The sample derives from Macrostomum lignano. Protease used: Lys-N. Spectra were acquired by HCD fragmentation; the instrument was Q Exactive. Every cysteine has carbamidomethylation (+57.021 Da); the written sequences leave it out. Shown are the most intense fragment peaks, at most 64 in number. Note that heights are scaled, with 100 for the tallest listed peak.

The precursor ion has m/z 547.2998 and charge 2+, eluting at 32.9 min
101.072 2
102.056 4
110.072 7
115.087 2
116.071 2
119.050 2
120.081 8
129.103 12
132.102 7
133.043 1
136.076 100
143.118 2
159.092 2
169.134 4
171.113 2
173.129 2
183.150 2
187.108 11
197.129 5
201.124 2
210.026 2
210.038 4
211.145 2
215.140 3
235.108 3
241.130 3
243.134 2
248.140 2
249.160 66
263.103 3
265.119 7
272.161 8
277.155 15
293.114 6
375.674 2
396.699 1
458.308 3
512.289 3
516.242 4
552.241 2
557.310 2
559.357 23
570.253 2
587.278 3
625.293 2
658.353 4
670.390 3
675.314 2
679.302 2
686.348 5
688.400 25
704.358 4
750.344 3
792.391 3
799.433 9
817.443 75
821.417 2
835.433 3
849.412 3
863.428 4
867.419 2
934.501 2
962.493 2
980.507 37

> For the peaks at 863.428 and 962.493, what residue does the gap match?
The spacing of 99.065 matches valine (V), whose residue mass is 99.068.

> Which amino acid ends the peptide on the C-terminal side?
L/I (leucine or isoleucine).

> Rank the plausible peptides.
IYEETRAVL
Estimated probability: 99%

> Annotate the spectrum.
132.102 [y1] | 458.308 [y4] | 559.357 [y5] | 688.400 [y6] | 817.443 [y7] | 980.507 [y8] | 277.155 [b2] | 792.391 [b6] | 396.699 [b6(2+)] | 863.428 [b7] | 962.493 [b8] | 670.390 [y6-H2O] | 799.433 [y7-H2O] | 249.160 [a2] | 835.433 [a7] | 934.501 [a8] | 143.118 [internal AV-CO] | 171.113 [internal AV] | 265.119 [internal YE-CO] | 293.114 [internal YE] | 516.242 [internal EETR] | 102.056 [E immonium] | 136.076 [Y immonium]

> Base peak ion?
The m/z 136.076 peak is Y immonium, meaning the immonium ion of tyrosine.

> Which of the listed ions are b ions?
b2, b6, b7 and b8.